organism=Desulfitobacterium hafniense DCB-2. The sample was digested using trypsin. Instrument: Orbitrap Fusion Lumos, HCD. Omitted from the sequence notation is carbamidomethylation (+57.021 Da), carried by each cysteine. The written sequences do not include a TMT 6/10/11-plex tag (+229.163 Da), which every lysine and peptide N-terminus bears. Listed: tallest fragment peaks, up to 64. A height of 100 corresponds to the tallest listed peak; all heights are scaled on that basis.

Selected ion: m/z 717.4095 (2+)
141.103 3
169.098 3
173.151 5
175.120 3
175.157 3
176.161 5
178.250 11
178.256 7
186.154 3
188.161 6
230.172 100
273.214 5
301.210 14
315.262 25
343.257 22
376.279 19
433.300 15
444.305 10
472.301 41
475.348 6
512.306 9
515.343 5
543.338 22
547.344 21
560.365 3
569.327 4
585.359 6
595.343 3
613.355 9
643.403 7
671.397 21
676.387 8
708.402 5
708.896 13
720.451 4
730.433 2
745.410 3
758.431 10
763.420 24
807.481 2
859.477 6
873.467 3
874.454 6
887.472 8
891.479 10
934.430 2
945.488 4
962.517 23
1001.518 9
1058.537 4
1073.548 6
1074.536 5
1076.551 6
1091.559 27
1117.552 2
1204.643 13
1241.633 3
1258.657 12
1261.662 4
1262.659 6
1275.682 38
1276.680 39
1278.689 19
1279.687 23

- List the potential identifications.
  #1 IEAQSENGK	99%

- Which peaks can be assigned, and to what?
  230.172 tag ion | 315.262 a1 | 343.257 b1 | 376.279 y1 | 433.300 y2 | 444.305 a2 | 472.301 b2 | 515.343 a3 | 543.338 b3 | 547.344 y3 | 643.403 a4 | 671.397 b4 | 676.387 y4 | 708.402 p-H2O^2 | 708.896 p-NH3^2 | 730.433 a5 | 745.410 y5-H2O | 758.431 b5 | 763.420 y5 | 859.477 a6 | 873.467 y6-H2O | 874.454 y6-NH3 | 887.472 b6 | 891.479 y6 | 945.488 y7-NH3 | 962.517 y7 | 1001.518 b7 | 1058.537 b8 | 1073.548 y8-H2O | 1074.536 y8-NH3 | 1091.559 y8

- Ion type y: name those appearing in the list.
  y1, y2, y3, y4, y5, y6, y7 and y8.

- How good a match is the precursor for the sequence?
  From the calculated m/z, 717.4037, an error of +8.2 ppm follows.

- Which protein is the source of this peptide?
  DNA topoisomerase (ATP-hydrolyzing) (Dhaf_2677, B8FW91), residues 276 to 284.

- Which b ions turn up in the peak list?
  b1, b2, b3, b4, b5, b6, b7 and b8.